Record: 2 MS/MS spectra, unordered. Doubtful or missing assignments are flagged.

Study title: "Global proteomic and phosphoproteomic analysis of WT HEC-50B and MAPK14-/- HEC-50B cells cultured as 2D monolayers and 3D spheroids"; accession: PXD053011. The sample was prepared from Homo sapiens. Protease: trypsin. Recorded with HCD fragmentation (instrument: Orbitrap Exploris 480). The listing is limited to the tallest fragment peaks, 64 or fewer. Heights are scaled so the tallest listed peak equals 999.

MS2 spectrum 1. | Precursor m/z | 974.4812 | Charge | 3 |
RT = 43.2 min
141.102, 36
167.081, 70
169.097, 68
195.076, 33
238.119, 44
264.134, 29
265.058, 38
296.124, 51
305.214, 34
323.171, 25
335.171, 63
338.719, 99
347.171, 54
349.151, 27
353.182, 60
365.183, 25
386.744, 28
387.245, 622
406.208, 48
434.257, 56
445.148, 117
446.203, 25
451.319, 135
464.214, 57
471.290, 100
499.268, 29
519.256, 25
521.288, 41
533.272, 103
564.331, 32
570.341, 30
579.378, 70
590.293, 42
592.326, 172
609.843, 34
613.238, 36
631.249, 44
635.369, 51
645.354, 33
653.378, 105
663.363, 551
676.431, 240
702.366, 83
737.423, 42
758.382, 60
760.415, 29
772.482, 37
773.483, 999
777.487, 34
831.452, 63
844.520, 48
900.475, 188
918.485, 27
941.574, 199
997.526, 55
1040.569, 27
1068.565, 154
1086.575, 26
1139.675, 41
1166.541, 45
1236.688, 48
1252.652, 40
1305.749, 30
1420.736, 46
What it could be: {"[+304.2071]-ESAAPAS[+79.9663]PAPSPAPS[+79.9663]PTPAPPQK[+304.2071]": "65%", "[+304.2071]-ESAAPASPAPS[+79.9663]PAPS[+79.9663]PTPAPPQK[+304.2071]": "35%"}
Protein's organism: Homo sapiens
Fragment ions, assuming the first: 773.483 = y4, 387.245 = y4++, 663.363 = b4, 676.431 = y3, 941.574 = y6, 900.475 = b7-H3PO4, 592.326 = b3, 1068.565 = b9-H3PO4, 451.319 = y1, 653.378 = y10-H3PO4++, 471.290 = y6++, 338.719 = y3++, 702.366 = y10++, 579.378 = y2, 169.097 = internal AP, 831.452 = b6, 353.182 = internal PAPS, 434.257 = b1, 997.526 = b8-H3PO4, 635.369 = a4, 844.520 = y5, 1420.736 = b13-H3PO4, 1166.541 = b9, 631.249 = internal PAPS[+79.9663]PT, 737.423 = y12-H3PO4++, 521.288 = b2, 1139.675 = y8, 1252.652 = b11-H3PO4, 265.058 = internal S[+79.9663]P, 141.102 = internal AP-CO, 305.214 = tag ion, 645.354 = b4-H2O, 564.331 = a3, 570.341 = y8++, 1305.749 = y10-H3PO4, 760.415 = b5, 323.171 = internal PPQ

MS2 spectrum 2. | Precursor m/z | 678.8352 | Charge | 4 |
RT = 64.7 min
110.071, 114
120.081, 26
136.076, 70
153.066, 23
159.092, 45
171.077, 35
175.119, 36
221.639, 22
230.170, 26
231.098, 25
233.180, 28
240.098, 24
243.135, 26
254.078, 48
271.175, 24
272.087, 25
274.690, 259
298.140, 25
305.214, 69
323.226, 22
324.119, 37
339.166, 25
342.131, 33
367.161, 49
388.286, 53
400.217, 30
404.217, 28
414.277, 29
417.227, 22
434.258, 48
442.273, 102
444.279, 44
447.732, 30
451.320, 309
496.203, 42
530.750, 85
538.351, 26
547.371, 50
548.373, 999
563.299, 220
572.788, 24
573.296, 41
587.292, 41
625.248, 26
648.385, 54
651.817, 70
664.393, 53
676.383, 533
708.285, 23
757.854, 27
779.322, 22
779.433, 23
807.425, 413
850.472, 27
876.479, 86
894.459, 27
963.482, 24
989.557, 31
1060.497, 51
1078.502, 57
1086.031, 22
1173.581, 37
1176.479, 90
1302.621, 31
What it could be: {"[+304.2071]-EELMSS[+79.9663]DLEETAGSTSIPK[+304.2071]": "70%", "[+304.2071]-EELMSSDLEETAGSTS[+79.9663]IPK[+304.2071]": "10%", "[+304.2071]-EELMSSDLEETAGS[+79.9663]TSIPK[+304.2071]": "10%", "[+304.2071]-EELMSSDLEETAGST[+79.9663]SIPK[+304.2071]": "5%"}
Protein's organism: Homo sapiens
Fragment ions, assuming the first: 548.373 = y2, 676.383 = b3, 807.425 = b4, 451.320 = y1, 274.690 = y2++, 563.299 = b2, 1176.479 = b7, 305.214 = tag ion, 1078.502 = b7-H3PO4, 648.385 = a3, 434.258 = b1, 894.459 = b5, 243.135 = internal EL, 231.098 = internal ET, 963.482 = b6-H3PO4, 779.433 = a4